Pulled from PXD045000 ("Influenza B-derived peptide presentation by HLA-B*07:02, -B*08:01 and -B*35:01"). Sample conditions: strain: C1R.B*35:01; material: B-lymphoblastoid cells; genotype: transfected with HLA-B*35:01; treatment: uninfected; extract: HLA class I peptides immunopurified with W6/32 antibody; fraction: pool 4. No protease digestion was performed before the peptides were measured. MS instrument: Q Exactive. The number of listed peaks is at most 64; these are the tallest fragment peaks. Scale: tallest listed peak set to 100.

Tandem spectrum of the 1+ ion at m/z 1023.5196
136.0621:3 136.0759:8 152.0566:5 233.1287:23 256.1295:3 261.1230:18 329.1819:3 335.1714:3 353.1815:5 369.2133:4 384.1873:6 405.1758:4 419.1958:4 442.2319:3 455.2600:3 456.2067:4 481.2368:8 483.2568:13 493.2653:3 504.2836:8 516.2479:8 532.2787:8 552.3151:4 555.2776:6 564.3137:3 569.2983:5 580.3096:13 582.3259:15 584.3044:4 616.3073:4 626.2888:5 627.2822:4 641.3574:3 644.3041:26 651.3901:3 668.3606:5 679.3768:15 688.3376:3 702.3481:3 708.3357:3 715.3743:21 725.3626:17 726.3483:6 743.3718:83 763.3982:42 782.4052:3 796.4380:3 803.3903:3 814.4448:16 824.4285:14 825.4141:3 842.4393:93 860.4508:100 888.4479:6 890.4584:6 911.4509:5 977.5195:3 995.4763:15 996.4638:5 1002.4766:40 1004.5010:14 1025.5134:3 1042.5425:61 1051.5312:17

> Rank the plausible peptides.
YPPGTQVVY
How sure: very strong, 99%
Close rivals: none close

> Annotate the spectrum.
| m/z | ion |
|---|---|
| 136.08 | imm. Y |
| 233.13 | a2 |
| 256.13 | int. PGT |
| 261.12 | b2 |
| 329.18 | int. TQV |
| 353.18 | int. PPGT |
| 384.19 | int. PGTQ |
| 481.24 | int. PPGTQ |
| 483.26 | int. PGTQV |
| 516.25 | b5 |
| 580.31 | int. PPGTQV |
| 582.33 | int. PGTQVV |
| 616.31 | a6 |
| 626.29 | b6-18 |
| 627.28 | b6-17 |
| 644.30 | b6 |
| 715.37 | a7 |
| 725.36 | b7-18 |
| 726.35 | b7-17 |
| 743.37 | b7 |
| 763.40 | y7 |
| 814.44 | a8 |
| 824.43 | b8-18 |
| 825.41 | b8-17 |
| 842.44 | b8 |
| 860.45 | y8 |

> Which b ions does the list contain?
b2, b5, b6, b7 and b8.

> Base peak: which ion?
At m/z 860.4508: y8, corresponding to the last 8 residues (PPGTQVVY), charge 1+.